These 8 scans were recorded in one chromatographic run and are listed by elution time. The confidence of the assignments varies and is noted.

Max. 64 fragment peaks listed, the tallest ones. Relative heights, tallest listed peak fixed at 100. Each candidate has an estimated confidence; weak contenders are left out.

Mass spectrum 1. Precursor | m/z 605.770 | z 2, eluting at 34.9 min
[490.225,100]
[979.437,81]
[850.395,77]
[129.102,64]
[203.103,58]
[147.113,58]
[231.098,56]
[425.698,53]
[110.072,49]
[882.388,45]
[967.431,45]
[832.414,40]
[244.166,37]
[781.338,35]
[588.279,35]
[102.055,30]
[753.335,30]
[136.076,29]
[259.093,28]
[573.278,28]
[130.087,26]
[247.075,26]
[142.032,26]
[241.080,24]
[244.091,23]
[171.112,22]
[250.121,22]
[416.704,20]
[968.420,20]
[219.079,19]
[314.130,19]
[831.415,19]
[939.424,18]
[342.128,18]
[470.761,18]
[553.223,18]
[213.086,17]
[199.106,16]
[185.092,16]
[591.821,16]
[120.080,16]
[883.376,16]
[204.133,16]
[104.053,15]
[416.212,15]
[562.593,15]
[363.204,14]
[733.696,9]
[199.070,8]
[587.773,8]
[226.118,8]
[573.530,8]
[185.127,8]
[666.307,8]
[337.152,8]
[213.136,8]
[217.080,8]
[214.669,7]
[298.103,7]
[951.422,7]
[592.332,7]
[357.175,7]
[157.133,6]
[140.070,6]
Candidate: TEPTDISESCK with an M+1 precursor, probability 0.99
Molecular formula: C48H80N12O22S | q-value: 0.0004 | From protein: E3 ubiquitin-protein ligase TRIM33 (Trim33, Q99PP7)
Peaks accounted for: 490.225 is y9^2+, 979.437 is y9, 129.102 is y1-H2O, 203.103 is a2, 147.113 is y1, 231.098 is b2, 882.388 is y8, 781.338 is y7, 102.055 is imm(E), 130.087 is y1-NH3, 250.121 is y2, 553.223 is y5, 213.086 is b2-H2O, 666.307 is y6, 337.152 is y3

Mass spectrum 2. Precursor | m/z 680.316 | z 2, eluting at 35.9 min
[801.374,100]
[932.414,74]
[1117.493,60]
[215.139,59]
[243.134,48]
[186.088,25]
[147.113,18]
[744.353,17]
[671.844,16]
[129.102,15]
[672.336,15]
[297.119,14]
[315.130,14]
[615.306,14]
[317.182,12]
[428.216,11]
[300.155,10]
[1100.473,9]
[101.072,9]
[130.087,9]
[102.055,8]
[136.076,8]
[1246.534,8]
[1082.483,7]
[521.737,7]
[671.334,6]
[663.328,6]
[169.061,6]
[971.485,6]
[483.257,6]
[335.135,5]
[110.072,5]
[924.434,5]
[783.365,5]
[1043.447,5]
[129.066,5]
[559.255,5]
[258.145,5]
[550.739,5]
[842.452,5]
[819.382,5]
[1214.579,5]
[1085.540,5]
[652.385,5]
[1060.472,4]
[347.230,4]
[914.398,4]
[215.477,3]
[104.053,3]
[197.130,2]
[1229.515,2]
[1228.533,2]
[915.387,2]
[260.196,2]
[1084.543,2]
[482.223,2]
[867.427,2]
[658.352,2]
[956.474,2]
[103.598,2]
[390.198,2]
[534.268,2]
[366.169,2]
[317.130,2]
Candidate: LEGQMGED(-h2o)GNSIK, probability 0.65; LEGQMGEDGNS(-h2o)IK, probability 0.05
The fragments leave the site open.
Peaks accounted for, assuming the first: 801.374 is y8, 932.414 is y9, 1117.493 is y11, 215.139 is a2, 243.134 is b2, 186.088 is int(GQ), 147.113 is y1, 744.353 is y7, 129.102 is y1-H2O, 297.119 is int(EGQ-H2O), 315.130 is int(EGQ), 615.306 is y6, 428.216 is b4, 300.155 is b3, 1100.473 is y11-NH3, 101.072 is imm(Q), 130.087 is y1-NH3, 102.055 is imm(E), 1246.534 is y12, 521.737 is y10-H2O^2+, 783.365 is y8-H2O, 1043.447 is y10-NH3, 559.255 is b5, 550.739 is y11-NH3^2+, 1060.472 is y10, 347.230 is y3, 914.398 is y9-H2O, 104.053 is imm(M), 1229.515 is y12-NH3, 1228.533 is y12-H2O, 915.387 is y9-NH3, 260.196 is y2, 317.130 is int(GQM)

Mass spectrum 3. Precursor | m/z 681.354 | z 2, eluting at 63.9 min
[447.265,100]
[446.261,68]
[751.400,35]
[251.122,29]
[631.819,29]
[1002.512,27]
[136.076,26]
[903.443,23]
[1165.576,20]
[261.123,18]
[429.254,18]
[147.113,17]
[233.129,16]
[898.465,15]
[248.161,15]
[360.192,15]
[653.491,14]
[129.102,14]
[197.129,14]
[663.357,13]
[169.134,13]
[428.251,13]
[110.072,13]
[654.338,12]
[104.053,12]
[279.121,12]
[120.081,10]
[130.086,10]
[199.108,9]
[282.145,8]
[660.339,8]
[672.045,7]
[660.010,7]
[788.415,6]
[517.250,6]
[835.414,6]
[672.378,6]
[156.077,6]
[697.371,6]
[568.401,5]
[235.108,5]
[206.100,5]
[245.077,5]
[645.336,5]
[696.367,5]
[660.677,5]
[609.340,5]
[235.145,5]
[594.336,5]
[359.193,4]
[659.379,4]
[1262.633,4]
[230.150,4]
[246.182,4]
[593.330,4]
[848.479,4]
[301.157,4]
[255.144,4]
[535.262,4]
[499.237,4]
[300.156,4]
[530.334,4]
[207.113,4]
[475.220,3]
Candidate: VPYVDEEGNLVK, probability 0.99
Molecular formula: C61H96N14O21 | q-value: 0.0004 | From protein: UDP-N-acetylhexosamine pyrophosphorylase-like protein 1 (Uap1l1, Q3TW96)
Peaks accounted for: 631.819 is y11^2+, 1002.512 is y9, 136.076 is imm(Y), 903.443 is y8, 1165.576 is y10, 147.113 is y1, 360.192 is b3, 129.102 is y1-H2O, 197.129 is b2, 169.134 is a2, 130.086 is y1-NH3, 788.415 is y7, 659.379 is y6, 1262.633 is y11, 246.182 is y2, 530.334 is y5, 475.220 is int(PYVD)

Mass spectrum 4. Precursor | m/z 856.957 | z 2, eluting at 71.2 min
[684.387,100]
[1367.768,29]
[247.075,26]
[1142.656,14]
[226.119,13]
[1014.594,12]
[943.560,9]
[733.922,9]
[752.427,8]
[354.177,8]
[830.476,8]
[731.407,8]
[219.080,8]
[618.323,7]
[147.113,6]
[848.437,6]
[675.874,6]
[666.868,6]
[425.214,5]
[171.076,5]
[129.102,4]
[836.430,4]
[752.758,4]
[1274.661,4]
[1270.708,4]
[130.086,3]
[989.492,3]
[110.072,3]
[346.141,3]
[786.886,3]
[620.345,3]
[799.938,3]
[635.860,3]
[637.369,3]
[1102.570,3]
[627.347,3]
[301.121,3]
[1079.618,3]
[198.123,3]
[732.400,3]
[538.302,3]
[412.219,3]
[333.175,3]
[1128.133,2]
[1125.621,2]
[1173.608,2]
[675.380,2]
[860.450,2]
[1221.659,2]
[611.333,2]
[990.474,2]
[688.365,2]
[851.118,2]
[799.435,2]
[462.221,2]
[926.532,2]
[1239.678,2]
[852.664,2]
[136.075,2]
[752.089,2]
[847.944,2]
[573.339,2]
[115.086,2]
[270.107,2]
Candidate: N(deam)MVPQQALVIREGEK, probability 0.99
Molecular formula: C73H125N21O24S | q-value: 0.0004
Peaks accounted for: 684.387 is y12^2+, 1367.768 is y12, 247.075 is b2, 1142.656 is y10, 226.119 is int(PQ), 1014.594 is y9, 943.560 is y8, 733.922 is y13^2+, 354.177 is int(PQQ), 830.476 is y7, 731.407 is y6, 219.080 is a2, 618.323 is y5, 147.113 is y1, 848.437 is precursor-NH3^2+, 675.874 is y12-NH3^2+, 425.214 is int(PQQA), 129.102 is y1-H2O, 1270.708 is y11, 130.086 is y1-NH3, 346.141 is b3, 799.938 is y14^2+ 13C, 635.860 is y11^2+, 637.369 is int(PQQALV), 627.347 is y11-NH3^2+, 198.123 is int(PQ-CO), 538.302 is int(PQQAL), 333.175 is y3, 1125.621 is y10-NH3, 675.380 is y12-H2O^2+, 799.435 is y14^2+, 462.221 is y4, 926.532 is y8-NH3, 847.944 is precursor-H2O^2+

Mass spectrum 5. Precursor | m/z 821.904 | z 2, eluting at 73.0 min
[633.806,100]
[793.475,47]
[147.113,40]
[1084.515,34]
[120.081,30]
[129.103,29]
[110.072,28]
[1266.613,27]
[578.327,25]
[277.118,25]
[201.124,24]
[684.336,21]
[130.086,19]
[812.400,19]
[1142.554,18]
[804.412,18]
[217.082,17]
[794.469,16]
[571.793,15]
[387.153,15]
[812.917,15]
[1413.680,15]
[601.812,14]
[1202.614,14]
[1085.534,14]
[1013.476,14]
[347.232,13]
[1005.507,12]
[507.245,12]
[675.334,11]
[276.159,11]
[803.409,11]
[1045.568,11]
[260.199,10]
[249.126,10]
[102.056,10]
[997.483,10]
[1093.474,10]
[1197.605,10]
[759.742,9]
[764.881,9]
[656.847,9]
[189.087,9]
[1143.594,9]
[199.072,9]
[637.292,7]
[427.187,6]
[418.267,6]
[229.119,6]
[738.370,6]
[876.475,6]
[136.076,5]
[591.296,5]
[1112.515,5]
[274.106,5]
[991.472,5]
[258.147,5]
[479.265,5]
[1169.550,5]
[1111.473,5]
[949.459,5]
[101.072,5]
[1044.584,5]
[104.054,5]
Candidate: EVSELSETFISGSEK with an M+1 precursor, probability 0.99
Molecular formula: C70H112N16O29 | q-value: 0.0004 | From protein: GRIP and coiled-coil domain-containing protein 2 (Gcc2, Q8CHG3)
Peaks accounted for: 147.113 is y1, 1084.515 is y10, 120.081 is imm(F), 129.103 is y1-H2O, 201.124 is a2, 130.086 is y1-NH3, 812.400 is precursor-H2O^2+, 1413.680 is y13, 507.245 is y5, 276.159 is y2, 102.056 is a1, 997.483 is y9, 1197.605 is y11, 427.187 is b4-H2O, 229.119 is b2, 274.106 is int(GSE), 258.147 is y2-H2O

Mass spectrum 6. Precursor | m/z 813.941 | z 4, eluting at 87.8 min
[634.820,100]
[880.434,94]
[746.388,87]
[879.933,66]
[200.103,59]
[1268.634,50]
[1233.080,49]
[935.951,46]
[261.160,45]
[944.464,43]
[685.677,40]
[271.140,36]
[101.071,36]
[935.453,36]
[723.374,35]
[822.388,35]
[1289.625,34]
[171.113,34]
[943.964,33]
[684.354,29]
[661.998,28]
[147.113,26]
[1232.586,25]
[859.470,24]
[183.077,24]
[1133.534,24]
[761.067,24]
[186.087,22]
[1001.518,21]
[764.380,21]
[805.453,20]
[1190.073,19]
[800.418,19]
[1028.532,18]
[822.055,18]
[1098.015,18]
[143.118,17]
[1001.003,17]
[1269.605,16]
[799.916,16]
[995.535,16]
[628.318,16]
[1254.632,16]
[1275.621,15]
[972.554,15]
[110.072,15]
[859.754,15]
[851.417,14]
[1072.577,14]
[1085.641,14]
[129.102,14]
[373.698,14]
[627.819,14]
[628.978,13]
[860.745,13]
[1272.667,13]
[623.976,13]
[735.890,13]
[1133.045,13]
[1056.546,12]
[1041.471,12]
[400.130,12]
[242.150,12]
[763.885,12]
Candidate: VAVN(deam)GVHLHYQRVGEGEHAILLLPGMLGSGK, probability 0.65
Peaks accounted for: 746.388 is y8, 685.677 is b19^3+, 101.071 is imm(Q), 723.374 is b20^3+, 171.113 is b2, 661.998 is b18^3+, 147.113 is y1, 859.470 is y9, 761.067 is b21^3+, 143.118 is a2, 972.554 is y10, 110.072 is imm(H), 1072.577 is y21-H2O^2+, 1085.641 is y11, 129.102 is y1-H2O, 373.698 is y8^2+

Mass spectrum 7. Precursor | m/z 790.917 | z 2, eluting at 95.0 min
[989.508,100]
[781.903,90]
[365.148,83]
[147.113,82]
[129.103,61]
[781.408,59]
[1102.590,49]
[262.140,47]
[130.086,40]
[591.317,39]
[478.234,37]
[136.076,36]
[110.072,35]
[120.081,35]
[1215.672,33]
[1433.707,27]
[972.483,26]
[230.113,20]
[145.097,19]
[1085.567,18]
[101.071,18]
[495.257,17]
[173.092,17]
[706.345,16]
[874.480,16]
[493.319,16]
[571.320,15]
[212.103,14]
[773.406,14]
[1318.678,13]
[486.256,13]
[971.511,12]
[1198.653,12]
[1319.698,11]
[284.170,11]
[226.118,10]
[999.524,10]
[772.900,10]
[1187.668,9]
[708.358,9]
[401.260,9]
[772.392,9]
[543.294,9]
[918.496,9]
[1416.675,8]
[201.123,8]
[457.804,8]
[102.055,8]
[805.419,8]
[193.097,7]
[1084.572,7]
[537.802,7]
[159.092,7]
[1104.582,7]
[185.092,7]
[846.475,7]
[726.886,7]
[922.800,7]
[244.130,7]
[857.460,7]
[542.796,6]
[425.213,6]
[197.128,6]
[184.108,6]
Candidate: QTFERLVDIICDK with an M+1 precursor, probability 0.99
Molecular formula: C69H114N18O22S | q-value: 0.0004 | From protein: Ras-related protein Rab-3C (Rab3c, P62823)
Peaks accounted for: 989.508 is b8, 781.903 is precursor-NH3^2+, 365.148 is y3, 147.113 is y1, 129.103 is y1-H2O, 781.408 is precursor-H2O^2+, 1102.590 is b9, 262.140 is y2, 130.086 is y1-NH3, 591.317 is y5, 478.234 is y4, 120.081 is imm(F), 1215.672 is b10, 1433.707 is b12, 972.483 is b8-NH3, 230.113 is b2, 1085.567 is b9-NH3, 101.071 is a1, 495.257 is b8^2+, 706.345 is y6, 874.480 is b7, 212.103 is b2-H2O, 1318.678 is b11, 486.256 is b8-H2O^2+, 1198.653 is b10-NH3, 708.358 is b12-H2O^2+, 543.294 is b9-H2O^2+ 13C, 918.496 is y8, 1416.675 is b12-NH3, 102.055 is imm(E), 805.419 is y7, 1084.572 is b9-H2O, 537.802 is y9^2+, 244.130 is y2-H2O, 857.460 is b7-NH3, 542.796 is b9-H2O^2+

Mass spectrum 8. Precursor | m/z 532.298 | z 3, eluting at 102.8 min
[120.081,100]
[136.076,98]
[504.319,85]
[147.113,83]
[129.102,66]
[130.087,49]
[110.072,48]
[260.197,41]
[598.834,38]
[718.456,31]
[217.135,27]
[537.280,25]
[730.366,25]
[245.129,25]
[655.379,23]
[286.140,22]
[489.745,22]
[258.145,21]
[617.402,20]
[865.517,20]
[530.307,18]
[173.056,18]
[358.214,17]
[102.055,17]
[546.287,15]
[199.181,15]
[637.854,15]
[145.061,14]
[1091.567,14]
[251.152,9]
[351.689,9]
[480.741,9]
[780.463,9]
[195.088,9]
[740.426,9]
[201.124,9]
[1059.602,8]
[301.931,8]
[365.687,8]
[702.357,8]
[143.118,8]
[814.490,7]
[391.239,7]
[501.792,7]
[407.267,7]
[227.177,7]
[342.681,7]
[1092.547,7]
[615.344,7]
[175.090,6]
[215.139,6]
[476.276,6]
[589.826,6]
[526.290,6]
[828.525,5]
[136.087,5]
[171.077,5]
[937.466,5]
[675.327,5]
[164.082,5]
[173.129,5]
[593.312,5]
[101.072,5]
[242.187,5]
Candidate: N(deam)GLLHGHFTLPFLK, probability 0.99
Molecular formula: C77H115N19O18 | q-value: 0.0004 | From protein: Elongator complex protein 1 (Elp1, Q7TT37)
Peaks accounted for: 120.081 is imm(F), 504.319 is y4, 147.113 is y1, 129.102 is y1-H2O, 130.087 is y1-NH3, 110.072 is imm(H), 260.197 is y2, 598.834 is y10^2+, 718.456 is y6, 217.135 is int(PF-CO), 537.280 is b10-H2O^2+, 730.366 is b7, 245.129 is int(PF), 655.379 is y11^2+, 286.140 is b3, 489.745 is b9^2+, 258.145 is a3, 617.402 is y5, 865.517 is y7, 530.307 is y9^2+, 173.056 is b2, 358.214 is int(LPF), 546.287 is b10^2+, 199.181 is int(LL-CO), 145.061 is a2, 1091.567 is b10, 251.152 is int(LH), 480.741 is b9-H2O^2+, 195.088 is int(HG), 740.426 is y13^2+, 1059.602 is y9, 365.687 is b7^2+, 501.792 is y8^2+, 407.267 is y3, 227.177 is int(LL), 215.139 is int(TL), 589.826 is y10-H2O^2+, 526.290 is precursor-H2O^3+, 593.312 is b6, 242.187 is y2-H2O

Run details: Sampled organism(s): Mus musculus. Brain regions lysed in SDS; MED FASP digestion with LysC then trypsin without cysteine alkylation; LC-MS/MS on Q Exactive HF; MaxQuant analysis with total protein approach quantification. Recorded for this sample: strain: C57BL/10J; extract: SDS lysate, MED FASP LysC and trypsin digest. Proteins were proteolysed with trypsin. Spectra were recorded on Q Exactive HF using HCD fragmentation.